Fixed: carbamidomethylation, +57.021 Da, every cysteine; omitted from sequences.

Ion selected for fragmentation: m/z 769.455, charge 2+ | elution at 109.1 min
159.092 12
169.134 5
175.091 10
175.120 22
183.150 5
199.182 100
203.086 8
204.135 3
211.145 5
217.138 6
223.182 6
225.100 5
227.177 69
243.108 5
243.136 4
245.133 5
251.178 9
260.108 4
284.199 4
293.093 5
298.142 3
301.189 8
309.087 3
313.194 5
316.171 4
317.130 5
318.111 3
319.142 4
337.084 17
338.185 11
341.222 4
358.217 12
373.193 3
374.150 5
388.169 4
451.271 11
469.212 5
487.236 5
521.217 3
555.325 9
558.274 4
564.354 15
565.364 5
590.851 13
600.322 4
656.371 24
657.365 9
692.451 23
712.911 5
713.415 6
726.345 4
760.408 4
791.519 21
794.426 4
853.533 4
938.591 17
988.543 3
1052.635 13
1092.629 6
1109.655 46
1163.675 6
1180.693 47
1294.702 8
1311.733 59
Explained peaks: 175.09 int. MA-CO, 175.12 y1, 199.18 a2, 203.09 int. MA, 217.14 int. IM-CO, 227.18 b2, 245.13 int. IM, 260.11 int. MAG, 316.17 int. IMA, 319.14 int. GNF, 338.19 y2, 358.22 b3, 373.19 int. IMAG, 374.15 int. MAGN, 451.27 y3, 564.35 y4, 590.85 y10^2, 600.32 b6, 656.37 y11^2, 692.45 y5, 712.91 y12^2, 713.42 y12^2 13C, 791.52 y6, 938.59 y7, 1052.64 y8, 1092.63 y9-NH3, 1109.66 y9, 1163.68 y10-NH3, 1180.69 y10, 1294.70 y11-NH3, 1311.73 y11
Top candidate: LIMAGNFVKLIYR (confidence 99%)
Mods: none
Elemental formula: C73H120N18O16S
Monoisotopic mass: 1536.8850 Da
Cleavages seen: 12 of 12
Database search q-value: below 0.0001
Observed mass: 1536.895 Da
Stretches of unproven order: none

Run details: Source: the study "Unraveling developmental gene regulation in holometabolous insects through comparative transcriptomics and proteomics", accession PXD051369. Material from Bombyx mori was analysed. Sample details: material: whole animal; time: egg, freshly laid (white); stage: egg. Digestion enzyme: trypsin. Instrument used: Orbitrap Exploris 480. Fragmentation used: HCD.